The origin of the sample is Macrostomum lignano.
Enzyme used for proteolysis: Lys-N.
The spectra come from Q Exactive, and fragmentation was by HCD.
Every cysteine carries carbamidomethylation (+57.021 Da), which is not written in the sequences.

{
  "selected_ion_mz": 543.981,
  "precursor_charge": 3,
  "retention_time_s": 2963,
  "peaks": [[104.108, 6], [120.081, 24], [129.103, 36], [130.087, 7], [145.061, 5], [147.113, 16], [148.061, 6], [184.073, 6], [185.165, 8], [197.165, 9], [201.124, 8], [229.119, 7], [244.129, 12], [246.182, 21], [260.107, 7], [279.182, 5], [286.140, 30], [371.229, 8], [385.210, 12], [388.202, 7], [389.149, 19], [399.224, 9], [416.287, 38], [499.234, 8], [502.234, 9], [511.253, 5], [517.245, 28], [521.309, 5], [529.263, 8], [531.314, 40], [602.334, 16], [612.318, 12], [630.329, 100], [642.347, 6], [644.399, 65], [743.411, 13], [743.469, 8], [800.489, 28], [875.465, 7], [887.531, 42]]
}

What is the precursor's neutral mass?
It is 1628.921 Da, since (m/z − 1.00728) × 3 gives that value.

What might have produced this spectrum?
KCVEIISGVIDGLVK
P(correct): 0.99
Other contenders: none in contention

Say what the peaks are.
y1 147.113
y2 246.182
y4 416.287
y5 531.314
y6 644.399
y7 743.469
y8 800.489
b3 388.202
b4 517.245
b5 630.329
b6 743.411
y1-H2O 129.103
y1-NH3 130.087
b4-H2O 499.234
b5-H2O 612.318
a5 602.334
internal-SG 145.061
internal-IS 201.124
internal-VE 229.119
internal-SGV 244.129
internal-CV 260.107
internal-IDG 286.140
internal-IISG 371.229
internal-GVID 385.210
internal-CVE 389.149
internal-IDGL 399.224
internal-CVEI 502.234